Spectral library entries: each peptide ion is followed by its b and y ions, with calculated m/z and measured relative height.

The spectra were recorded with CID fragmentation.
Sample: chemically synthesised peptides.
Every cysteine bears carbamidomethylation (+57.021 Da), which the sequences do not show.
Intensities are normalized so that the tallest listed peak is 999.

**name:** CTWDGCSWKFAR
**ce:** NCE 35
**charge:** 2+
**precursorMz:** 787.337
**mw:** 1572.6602
m/e	Intensity	Ion
246.156	53	y2+
262.086	71	b2+
393.224	199	y3+
448.165	71	b3+
506.245	216	y8++
521.319	190	y4+
563.192	322	b4+
620.213	31	b5+
656.798	341	y10++
664.763	24	b10++
700.282	43	b11++
707.322	274	y11++
707.399	274	y5+
780.244	86	b6+
794.431	138	y6+
867.276	21	b7+
954.461	124	y7+
1011.483	999	y8+
1053.355	31	b8+
1126.510	393	y9+
1181.450	21	b9+
1312.589	209	y10+
1328.519	50	b10+
1399.556	73	b11+
1413.637	7	y11+

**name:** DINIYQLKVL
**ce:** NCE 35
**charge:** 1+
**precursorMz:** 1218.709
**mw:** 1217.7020
m/e	Intensity	Ion
343.161	8	b3+
359.265	3	y3+
456.245	48	b4+
472.349	10	y4+
600.408	18	y5+
619.309	39	b5+
747.367	107	b6+
763.471	29	y6+
860.451	360	b7+
876.555	7	y7+
988.546	45	b8+
990.598	16	y8+
1087.615	999	b9+
1103.682	40	y9+

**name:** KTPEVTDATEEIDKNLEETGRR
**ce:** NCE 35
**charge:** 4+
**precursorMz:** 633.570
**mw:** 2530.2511
m/e	Intensity	Ion
206.782	3	y5+++
230.150	26	b2+
245.148	15	y4++
249.796	6	y6+++
278.160	7	b5++
287.491	5	y7+++
309.670	31	y5++
325.505	10	y8+++
327.203	15	b3+
331.220	14	y2+
368.204	44	y9+++
374.191	17	y6++
386.198	14	b7++
388.242	16	y3+
406.546	13	y10+++
421.716	17	b8++
444.241	31	y11+++
456.245	27	b4+
472.240	34	b9++
487.255	75	y12+++
487.754	75	y8++
489.289	34	y4+
530.269	43	y13+++
551.802	116	y9++
555.314	49	b5+
587.631	112	y15+++
595.635	38	b16+++
609.315	152	y10++
618.332	185	y5+
625.973	40	y16+++
656.361	35	b6+
659.656	75	y17+++
665.857	81	y11++
692.678	91	y18+++
730.379	138	y12++
734.353	41	b20+++
735.693	77	y19+++
747.374	45	y6+
768.043	999	y20+++
771.388	58	b7+
779.386	26	b14++
786.387	61	b21+++
794.900	130	y13++
801.726	406	y21+++
836.407	49	b15++
842.425	64	b8+
845.424	54	y14++
860.458	22	y7+
880.942	79	y15++
938.456	73	y16++
943.473	17	b9+
957.471	21	b17++
974.501	22	y8+
988.980	149	y17++
1038.514	123	y18++
1072.516	10	b10+
1102.596	20	y9+
1103.035	20	y19++
1151.562	5	y20++
1201.558	7	b11+
1217.623	1	y10+
1314.642	1	b12+
1330.707	1	y11+
1429.669	3	b13+
1588.792	1	y13+
1760.877	1	y15+

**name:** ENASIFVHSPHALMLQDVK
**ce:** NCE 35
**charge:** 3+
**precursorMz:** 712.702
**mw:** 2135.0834
m/e	Intensity	Ion
244.093	34	b2+
245.137	20	y4++
246.181	210	y2+
315.130	23	b3+
361.208	25	y3+
367.199	44	y6++
402.162	15	b4+
449.725	9	b8++
459.260	27	y8++
489.267	31	y4+
493.241	8	b9++
515.246	21	b5+
527.789	209	y9++
541.767	30	b10++
576.316	52	y10++
602.351	114	y5+
610.296	100	b11++
619.832	53	y11++
662.314	37	b6+
688.361	265	y12++
702.357	87	b13++
733.391	86	y6+
737.895	219	y13++
761.383	43	b7+
767.877	38	b14++
811.430	999	y14++
824.419	139	b15++
846.475	135	y7+
888.448	77	b16++
898.442	95	b8+
917.512	121	y8+
945.962	931	b17++
947.006	406	y17++
985.474	29	b9+
995.496	127	b18++
1054.571	17	y9+
1082.526	9	b10+
1151.624	51	y10+
1219.585	4	b11+
1238.656	33	y11+
1290.623	2	b12+
1375.715	10	y12+
1403.707	1	b13+
1621.852	1	y14+
1647.831	1	b15+

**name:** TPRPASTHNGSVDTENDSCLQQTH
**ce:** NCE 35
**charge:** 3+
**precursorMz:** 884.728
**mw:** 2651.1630
m/e	Intensity	Ion
257.124	19	y2+
262.153	2	b5++
355.209	20	b3+
356.193	3	b7++
385.183	56	y3+
393.682	8	y6++
424.722	62	b8++
437.198	7	y7++
452.262	10	b4+
481.744	77	b9++
510.254	163	b10++
513.242	56	y4+
523.299	84	b5+
551.733	10	y9++
553.771	155	b11++
603.305	167	b12++
610.331	51	b6+
616.254	24	y10++
626.326	89	y5+
660.818	815	b13++
711.342	233	b14++
711.378	233	b7+
724.291	17	y12++
773.826	11	y13++
786.356	120	y6+
832.885	365	b16++
845.852	21	y15++
848.437	299	b8+
873.388	999	y7+
902.874	31	y16++
933.914	146	b18++
962.480	75	b9+
971.403	80	y17++
988.415	210	y8+
1013.930	154	b19++
1019.502	33	b10+
1065.443	16	y19++
1100.962	5	y20++
1102.458	318	y9+
1106.534	13	b11+
1205.602	47	b12+
1231.501	205	y10+
1320.629	49	b13+
1332.548	338	y11+
1421.677	6	b14+
1447.575	294	y12+
1546.644	54	y13+
1550.719	8	b15+
1633.676	24	y14+
1690.697	50	y15+
1779.789	8	b17+
1804.740	13	y16+
1866.821	5	b18+